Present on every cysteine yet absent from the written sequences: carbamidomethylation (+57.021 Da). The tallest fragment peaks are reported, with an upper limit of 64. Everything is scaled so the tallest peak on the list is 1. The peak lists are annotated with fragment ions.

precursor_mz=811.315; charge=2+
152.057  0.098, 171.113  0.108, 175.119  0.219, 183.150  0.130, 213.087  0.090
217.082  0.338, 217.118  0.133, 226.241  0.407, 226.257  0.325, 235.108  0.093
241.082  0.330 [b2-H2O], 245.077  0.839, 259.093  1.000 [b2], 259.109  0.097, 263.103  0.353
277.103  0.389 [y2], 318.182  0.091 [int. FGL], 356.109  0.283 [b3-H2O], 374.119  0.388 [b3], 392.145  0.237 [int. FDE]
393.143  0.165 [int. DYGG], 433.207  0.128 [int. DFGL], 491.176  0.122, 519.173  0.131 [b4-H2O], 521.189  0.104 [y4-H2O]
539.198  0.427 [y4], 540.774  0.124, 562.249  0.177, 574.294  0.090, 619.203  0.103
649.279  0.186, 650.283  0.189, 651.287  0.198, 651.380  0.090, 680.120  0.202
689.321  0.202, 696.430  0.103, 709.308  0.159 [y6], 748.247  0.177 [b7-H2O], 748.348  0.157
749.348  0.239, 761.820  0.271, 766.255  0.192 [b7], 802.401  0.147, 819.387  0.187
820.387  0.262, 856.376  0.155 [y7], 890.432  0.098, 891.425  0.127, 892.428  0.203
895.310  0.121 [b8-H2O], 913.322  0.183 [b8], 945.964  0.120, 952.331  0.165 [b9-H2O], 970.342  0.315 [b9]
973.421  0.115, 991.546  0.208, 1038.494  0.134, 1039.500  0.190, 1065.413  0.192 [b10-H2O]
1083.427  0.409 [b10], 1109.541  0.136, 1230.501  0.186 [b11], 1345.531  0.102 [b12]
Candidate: EEDYGGDFGLFDEE - near certain, 99%
Modifications: none | Chemical formula: C71H92N14O30 | Theoretical neutral mass: 1620.6104 Da | Share of listed intensity explained: 44% | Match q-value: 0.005 | Observed mass: 1620.615 Da

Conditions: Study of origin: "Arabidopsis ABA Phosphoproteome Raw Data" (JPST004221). The sample is from Arabidopsis thaliana. Conditions of this sample: strain: Col-0; genotype: wild type; material: root; treatment: abscisic acid (ABA); dose: 50 µM; time: 0 min; extract: phosphopeptide enrichment (HAMMOC). Proteolysis: trypsin. Fragmentation was carried out by HCD, with Q Exactive as the instrument.